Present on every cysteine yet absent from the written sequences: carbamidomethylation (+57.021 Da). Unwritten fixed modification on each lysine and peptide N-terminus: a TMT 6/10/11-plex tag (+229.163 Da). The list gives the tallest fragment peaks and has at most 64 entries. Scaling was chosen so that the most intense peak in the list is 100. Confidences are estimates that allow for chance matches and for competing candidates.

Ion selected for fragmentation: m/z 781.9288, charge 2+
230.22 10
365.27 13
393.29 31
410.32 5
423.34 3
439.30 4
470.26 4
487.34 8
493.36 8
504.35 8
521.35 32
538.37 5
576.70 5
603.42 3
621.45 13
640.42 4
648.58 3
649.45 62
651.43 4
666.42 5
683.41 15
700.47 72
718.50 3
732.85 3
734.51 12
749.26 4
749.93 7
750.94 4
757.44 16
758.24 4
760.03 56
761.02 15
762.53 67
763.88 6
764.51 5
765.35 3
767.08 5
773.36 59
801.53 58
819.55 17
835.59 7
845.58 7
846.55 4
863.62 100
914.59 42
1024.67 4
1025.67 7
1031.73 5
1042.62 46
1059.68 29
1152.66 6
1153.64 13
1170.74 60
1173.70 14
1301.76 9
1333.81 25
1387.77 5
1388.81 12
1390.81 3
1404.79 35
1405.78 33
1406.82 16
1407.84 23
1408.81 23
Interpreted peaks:
  603.42 y5
  700.47 y6 +P
  801.53 y7 +T
  914.59 y8 +I
  1042.62 y9 +Q
  1170.74 y10 +Q
  393.29 b1 +Y
  521.35 b2 +Q
  649.45 b3 +Q
  762.53 b4 +I
  863.62 b5 +T
  1059.68 b7 +PV
  1173.70 b8 +N
  1301.76 b9 +Q
  1388.81 b10 +S
  487.34 y4-NH3
  683.41 y6-NH3
  1024.67 y9-H2O
  1025.67 y9-NH3
  1152.66 y10-H2O
  1153.64 y10-NH3
  845.58 b5-H2O
  365.27 a1
  493.36 a2
  621.45 a3
  734.51 a4
  835.59 a5
  1031.73 a7
  504.35 y4 or b2-NH3
  773.36 prec-H2O²⁺
Peptide: YQQITPVNQSR
Match probability: 0.99
Mods: only the fixed ones
Molecular formula: C65[13C]4H112N19[15N]O21
Theoretical neutral mass: 1561.8415 Da
Share of listed intensity explained: 69%
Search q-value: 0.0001
From protein: Mitogen-activated protein kinase kinase kinase 20 (MAP3K20, Q9NYL2)
Observed mass: 1561.843 Da

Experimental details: The origin of the sample is Homo sapiens. Recorded for this sample: run type: fraction series; strain: Jurkat; material: cells; health: T-cell acute lymphoblastic leukemia cell line; time: 4 hours; tmt channels: vehicle (DMSO) x3, ALV1 1 µM, ALV2 1 µM; fraction: 17. Cleaved with trypsin. Tandem mass spectra were obtained on Orbitrap Fusion Lumos by means of CID fragmentation. Low-resolution MS/MS; allow 0.5 m/z on fragment masses.